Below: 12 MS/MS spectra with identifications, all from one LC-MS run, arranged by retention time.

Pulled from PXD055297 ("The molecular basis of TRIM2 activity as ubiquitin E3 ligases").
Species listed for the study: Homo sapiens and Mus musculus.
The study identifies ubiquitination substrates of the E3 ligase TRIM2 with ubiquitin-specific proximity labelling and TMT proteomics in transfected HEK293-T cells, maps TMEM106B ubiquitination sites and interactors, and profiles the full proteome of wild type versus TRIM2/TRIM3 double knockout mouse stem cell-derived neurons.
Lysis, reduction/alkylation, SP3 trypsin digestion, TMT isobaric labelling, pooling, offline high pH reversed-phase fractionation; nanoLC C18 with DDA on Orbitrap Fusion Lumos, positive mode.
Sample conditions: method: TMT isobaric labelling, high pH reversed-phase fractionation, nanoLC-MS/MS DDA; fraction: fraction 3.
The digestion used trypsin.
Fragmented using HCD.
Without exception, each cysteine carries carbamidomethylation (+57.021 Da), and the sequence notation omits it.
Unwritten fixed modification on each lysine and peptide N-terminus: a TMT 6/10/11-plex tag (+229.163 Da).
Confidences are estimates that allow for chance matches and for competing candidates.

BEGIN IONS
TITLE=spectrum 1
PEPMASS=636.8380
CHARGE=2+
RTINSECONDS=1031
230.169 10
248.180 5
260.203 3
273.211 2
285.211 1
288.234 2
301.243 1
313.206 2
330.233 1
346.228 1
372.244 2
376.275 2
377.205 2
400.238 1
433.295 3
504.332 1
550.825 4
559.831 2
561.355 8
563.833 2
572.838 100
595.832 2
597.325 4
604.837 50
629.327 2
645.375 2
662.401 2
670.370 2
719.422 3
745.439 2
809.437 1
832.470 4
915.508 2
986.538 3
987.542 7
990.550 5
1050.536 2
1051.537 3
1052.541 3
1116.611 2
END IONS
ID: M[Oxidation]SM[Oxidation]TGAGK
Posterior probability: 0.90
Modifications: oxidation on M1 and oxidation on M3
Stretches of unproven order: none
Peak labels: [(376.28, "y1"), (433.30, "y2"), (504.33, "y3"), (561.36, "y4"), (662.40, "y5"), (809.44, "y6"), (377.21, "b1"), (645.38, "y5-17"), (745.44, "y6-64"), (832.47, "y7-64"), (400.24, "b2-64"), (604.84, "p-64^2"), (230.17, "tag ion")]

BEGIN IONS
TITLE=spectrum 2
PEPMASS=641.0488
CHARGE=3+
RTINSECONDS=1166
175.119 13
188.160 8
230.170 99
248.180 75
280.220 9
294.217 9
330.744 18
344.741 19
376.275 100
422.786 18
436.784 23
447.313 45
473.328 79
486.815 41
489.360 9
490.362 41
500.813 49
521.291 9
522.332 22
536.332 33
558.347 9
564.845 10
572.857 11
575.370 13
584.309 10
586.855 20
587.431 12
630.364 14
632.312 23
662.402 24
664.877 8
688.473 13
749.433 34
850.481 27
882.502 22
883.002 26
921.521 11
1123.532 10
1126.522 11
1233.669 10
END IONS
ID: KTPSQATSSQAK
Posterior probability: 0.99
Modifications: only the fixed ones
Stretches of unproven order: P3-S4
Peak labels: [(376.28, "y1"), (447.31, "y2"), (575.37, "y3"), (662.40, "y4"), (749.43, "y5"), (850.48, "y6"), (921.52, "y7"), (1233.67, "y10"), (587.43, "b1"), (294.22, "b1^2"), (688.47, "b2"), (344.74, "b2^2"), (436.78, "b4^2"), (500.81, "b5^2"), (536.33, "b6^2"), (586.86, "b7^2"), (558.35, "y3-17"), (664.88, "b9-18^2"), (230.17, "tag ion")]

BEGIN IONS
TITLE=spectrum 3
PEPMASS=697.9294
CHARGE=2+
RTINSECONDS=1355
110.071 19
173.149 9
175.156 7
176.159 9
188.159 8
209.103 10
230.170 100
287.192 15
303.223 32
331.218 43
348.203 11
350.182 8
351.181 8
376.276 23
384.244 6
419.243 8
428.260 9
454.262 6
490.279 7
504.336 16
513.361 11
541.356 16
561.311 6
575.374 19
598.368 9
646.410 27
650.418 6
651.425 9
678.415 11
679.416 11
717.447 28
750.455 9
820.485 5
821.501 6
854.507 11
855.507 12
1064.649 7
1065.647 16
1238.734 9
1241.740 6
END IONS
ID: TPLHAAAQK
Posterior probability: 0.99
Modifications: only the fixed ones
Stretches of unproven order: P2-L3
Peak labels: [(376.28, "y1"), (504.34, "y2"), (575.37, "y3"), (646.41, "y4"), (717.45, "y5"), (854.51, "y6"), (1064.65, "y8"), (331.22, "b1"), (541.36, "b3"), (678.42, "b4"), (820.49, "b6"), (419.24, "y6-17^2"), (303.22, "a1"), (513.36, "a3"), (650.42, "a4"), (209.10, "HA internal"), (348.20, "PLH internal"), (351.18, "HAAA internal"), (490.28, "PLHAA internal"), (110.07, "Imm-H"), (230.17, "tag ion")]

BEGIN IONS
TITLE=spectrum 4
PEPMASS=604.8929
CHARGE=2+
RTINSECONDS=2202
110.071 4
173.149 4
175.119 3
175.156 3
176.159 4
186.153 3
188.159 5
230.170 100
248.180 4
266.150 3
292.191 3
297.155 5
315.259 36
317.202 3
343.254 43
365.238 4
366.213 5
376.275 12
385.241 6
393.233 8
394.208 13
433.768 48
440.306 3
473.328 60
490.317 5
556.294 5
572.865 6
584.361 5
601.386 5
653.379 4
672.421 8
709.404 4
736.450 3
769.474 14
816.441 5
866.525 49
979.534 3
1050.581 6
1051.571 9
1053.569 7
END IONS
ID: LPPAQPK
Posterior probability: 0.99
Modifications: only the fixed ones
Stretches of unproven order: none
Peak labels: [(376.28, "y1"), (473.33, "y2"), (601.39, "y3"), (672.42, "y4"), (769.47, "y5"), (385.24, "y5^2"), (866.53, "y6"), (433.77, "y6^2"), (343.25, "b1"), (440.31, "b2"), (736.45, "b5"), (584.36, "y3-17"), (315.26, "a1"), (266.15, "PPA internal"), (297.16, "PAQ internal"), (394.21, "PPAQ internal"), (230.17, "tag ion")]

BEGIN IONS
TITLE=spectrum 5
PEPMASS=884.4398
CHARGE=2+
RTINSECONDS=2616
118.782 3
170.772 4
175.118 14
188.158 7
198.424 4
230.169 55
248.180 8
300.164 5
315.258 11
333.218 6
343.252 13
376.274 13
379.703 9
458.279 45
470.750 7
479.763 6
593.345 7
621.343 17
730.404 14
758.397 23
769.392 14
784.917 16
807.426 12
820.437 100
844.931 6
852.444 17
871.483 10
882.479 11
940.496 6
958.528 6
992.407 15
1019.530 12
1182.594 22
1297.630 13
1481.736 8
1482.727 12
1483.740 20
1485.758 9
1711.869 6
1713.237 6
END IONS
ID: LDYHISVQNM[Oxidation]M[Oxidation]R
Posterior probability: 0.99
Modifications: oxidation on M10 and oxidation on M11
Stretches of unproven order: V7-M11
Peak labels: [(175.12, "y1"), (343.25, "b1"), (458.28, "b2"), (621.34, "b3"), (758.40, "b4"), (871.48, "b5"), (479.76, "b6^2"), (940.50, "b6-18"), (315.26, "a1"), (593.35, "a3"), (730.40, "a4"), (230.17, "tag ion")]

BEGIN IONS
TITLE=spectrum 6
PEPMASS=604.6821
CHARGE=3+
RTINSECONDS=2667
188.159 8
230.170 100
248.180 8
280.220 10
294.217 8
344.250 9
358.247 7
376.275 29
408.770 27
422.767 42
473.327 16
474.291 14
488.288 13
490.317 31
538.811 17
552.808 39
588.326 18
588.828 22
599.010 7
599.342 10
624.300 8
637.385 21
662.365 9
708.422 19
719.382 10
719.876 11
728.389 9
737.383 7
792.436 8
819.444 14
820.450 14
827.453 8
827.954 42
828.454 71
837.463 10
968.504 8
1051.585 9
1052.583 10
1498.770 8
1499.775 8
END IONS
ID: KQEMEAFNK
Posterior probability: 0.99
Modifications: only the fixed ones
Stretches of unproven order: none
Peak labels: [(376.28, "y1"), (490.32, "y2"), (637.39, "y3"), (708.42, "y4"), (837.46, "y5"), (968.50, "y6"), (294.22, "b1^2"), (358.25, "b2^2"), (422.77, "b3^2"), (488.29, "b4^2"), (552.81, "b5^2"), (588.33, "b6^2"), (599.01, "p-17^3"), (230.17, "tag ion"), (588.83, "b6^2 isotope"), (599.34, "p-17^3 isotope")]

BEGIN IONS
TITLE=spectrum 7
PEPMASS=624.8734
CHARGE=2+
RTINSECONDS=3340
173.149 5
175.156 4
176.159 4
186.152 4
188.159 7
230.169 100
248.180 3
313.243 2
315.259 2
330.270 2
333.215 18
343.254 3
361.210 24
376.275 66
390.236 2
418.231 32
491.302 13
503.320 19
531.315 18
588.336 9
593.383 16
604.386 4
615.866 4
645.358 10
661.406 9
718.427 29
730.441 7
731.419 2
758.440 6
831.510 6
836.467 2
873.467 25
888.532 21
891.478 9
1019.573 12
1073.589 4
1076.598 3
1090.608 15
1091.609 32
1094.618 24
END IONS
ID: MGIGGLDK
Posterior probability: 0.99
Modifications: only the fixed ones
Stretches of unproven order: none
Peak labels: [(376.28, "y1"), (491.30, "y2"), (604.39, "y3"), (661.41, "y4"), (718.43, "y5"), (831.51, "y6"), (888.53, "y7"), (361.21, "b1"), (418.23, "b2"), (531.32, "b3"), (588.34, "b4"), (645.36, "b5"), (758.44, "b6"), (873.47, "b7"), (333.22, "a1"), (390.24, "a2"), (503.32, "a3"), (615.87, "p-18^2"), (230.17, "tag ion")]

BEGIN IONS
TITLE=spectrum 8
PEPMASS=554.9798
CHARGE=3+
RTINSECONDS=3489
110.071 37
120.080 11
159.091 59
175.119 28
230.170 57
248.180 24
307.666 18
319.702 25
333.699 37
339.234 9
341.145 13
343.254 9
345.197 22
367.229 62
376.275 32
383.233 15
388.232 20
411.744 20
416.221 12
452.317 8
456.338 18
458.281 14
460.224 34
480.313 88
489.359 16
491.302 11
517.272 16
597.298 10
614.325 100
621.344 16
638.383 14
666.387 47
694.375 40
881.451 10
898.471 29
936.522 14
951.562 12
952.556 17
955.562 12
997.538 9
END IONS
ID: HLWVGNLPENVR
Posterior probability: 0.99
Modifications: only the fixed ones
Stretches of unproven order: N10-V11
Peak labels: [(175.12, "y1"), (388.23, "y3"), (517.27, "y4"), (614.33, "y5"), (307.67, "y5^2"), (898.47, "y8"), (997.54, "y9"), (367.23, "b1"), (480.31, "b2"), (666.39, "b3"), (333.70, "b3^2"), (383.23, "b4^2"), (411.74, "b5^2"), (936.52, "b6"), (597.30, "y5-17"), (881.45, "y8-17"), (339.23, "a1"), (452.32, "a2"), (341.15, "PEN internal"), (110.07, "Imm-H"), (159.09, "Imm-W"), (230.17, "tag ion")]

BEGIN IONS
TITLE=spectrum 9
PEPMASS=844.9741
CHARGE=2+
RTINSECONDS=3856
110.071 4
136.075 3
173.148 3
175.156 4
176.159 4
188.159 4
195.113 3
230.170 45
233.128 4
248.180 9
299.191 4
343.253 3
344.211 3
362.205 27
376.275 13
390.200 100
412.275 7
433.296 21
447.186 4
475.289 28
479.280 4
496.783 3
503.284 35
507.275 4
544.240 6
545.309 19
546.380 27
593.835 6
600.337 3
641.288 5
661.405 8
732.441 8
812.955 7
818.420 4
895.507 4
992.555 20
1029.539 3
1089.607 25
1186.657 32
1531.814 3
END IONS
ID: CIPPPYADLGK
Posterior probability: 0.99
Modifications: only the fixed ones
Stretches of unproven order: none
Peak labels: [(376.28, "y1"), (433.30, "y2"), (546.38, "y3"), (661.41, "y4"), (732.44, "y5"), (895.51, "y6"), (992.56, "y7"), (496.78, "y7^2"), (1089.61, "y8"), (545.31, "y8^2"), (1186.66, "y9"), (593.84, "y9^2"), (390.20, "b1"), (503.28, "b2"), (600.34, "b3"), (362.21, "a1"), (475.29, "a2"), (195.11, "PP internal"), (447.19, "PYAD internal"), (544.24, "PPYAD internal"), (641.29, "PPPYAD internal"), (136.08, "Imm-Y"), (230.17, "tag ion")]

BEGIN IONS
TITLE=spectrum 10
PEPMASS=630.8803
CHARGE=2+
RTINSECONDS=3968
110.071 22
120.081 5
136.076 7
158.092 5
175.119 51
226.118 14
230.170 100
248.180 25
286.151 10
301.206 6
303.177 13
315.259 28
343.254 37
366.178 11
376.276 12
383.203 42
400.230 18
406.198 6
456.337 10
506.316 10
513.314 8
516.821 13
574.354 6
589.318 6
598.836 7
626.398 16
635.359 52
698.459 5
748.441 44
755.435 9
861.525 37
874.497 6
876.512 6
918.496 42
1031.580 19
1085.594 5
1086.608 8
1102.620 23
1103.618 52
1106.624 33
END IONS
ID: IYEILPQR
Posterior probability: 0.99
Modifications: only the fixed ones
Stretches of unproven order: none
Peak labels: [(175.12, "y1"), (303.18, "y2"), (400.23, "y3"), (513.31, "y4"), (626.40, "y5"), (755.44, "y6"), (918.50, "y7"), (343.25, "b1"), (506.32, "b2"), (635.36, "b3"), (748.44, "b4"), (861.53, "b5"), (158.09, "y1-17"), (286.15, "y2-17"), (383.20, "y3-17"), (315.26, "a1"), (226.12, "PQ internal"), (406.20, "YEI internal"), (136.08, "Imm-Y"), (230.17, "tag ion")]

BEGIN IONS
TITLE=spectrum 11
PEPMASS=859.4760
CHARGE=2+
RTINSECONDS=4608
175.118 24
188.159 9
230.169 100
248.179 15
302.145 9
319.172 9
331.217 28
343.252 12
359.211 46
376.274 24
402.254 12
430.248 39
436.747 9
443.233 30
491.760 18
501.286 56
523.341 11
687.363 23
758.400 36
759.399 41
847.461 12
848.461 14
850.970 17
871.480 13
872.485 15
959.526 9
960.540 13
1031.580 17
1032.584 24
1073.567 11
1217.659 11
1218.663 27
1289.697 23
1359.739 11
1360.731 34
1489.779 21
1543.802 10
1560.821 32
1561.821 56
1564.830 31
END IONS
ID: EAAWAISNLTISGR
Posterior probability: 0.99
Modifications: only the fixed ones
Stretches of unproven order: S7-I11, S12-G13
Peak labels: [(175.12, "y1"), (319.17, "y3"), (847.46, "y8"), (960.54, "y9"), (1031.58, "y10"), (1217.66, "y11"), (1359.74, "y13"), (359.21, "b1"), (430.25, "b2"), (501.29, "b3"), (687.36, "b4"), (758.40, "b5"), (871.48, "b6"), (302.15, "y3-17"), (331.22, "a1"), (402.25, "a2"), (230.17, "tag ion")]

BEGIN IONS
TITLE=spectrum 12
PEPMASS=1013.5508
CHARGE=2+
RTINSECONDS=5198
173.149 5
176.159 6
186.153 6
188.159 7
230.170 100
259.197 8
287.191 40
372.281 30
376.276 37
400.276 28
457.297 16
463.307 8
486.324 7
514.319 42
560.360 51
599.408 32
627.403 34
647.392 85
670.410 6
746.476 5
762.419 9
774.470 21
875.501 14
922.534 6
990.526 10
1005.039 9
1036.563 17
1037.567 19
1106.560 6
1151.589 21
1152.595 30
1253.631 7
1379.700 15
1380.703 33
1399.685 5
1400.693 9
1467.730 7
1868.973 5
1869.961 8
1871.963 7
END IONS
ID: GIGGIFFDDLDSPSK
Posterior probability: 0.99
Modifications: only the fixed ones
Stretches of unproven order: F7-D8
Peak labels: [(376.28, "y1"), (463.31, "y2"), (560.36, "y3"), (647.39, "y4"), (762.42, "y5"), (875.50, "y6"), (990.53, "y7"), (1399.69, "y10"), (287.19, "b1"), (400.28, "b2"), (457.30, "b3"), (514.32, "b4"), (627.40, "b5"), (774.47, "b6"), (1036.56, "b8"), (1151.59, "b9"), (1379.70, "b11"), (259.20, "a1"), (372.28, "a2"), (486.32, "a4"), (599.41, "a5"), (746.48, "a6"), (1005.04, "p-17^2"), (230.17, "tag ion"), (1037.57, "b8 isotope"), (1400.69, "y10 isotope")]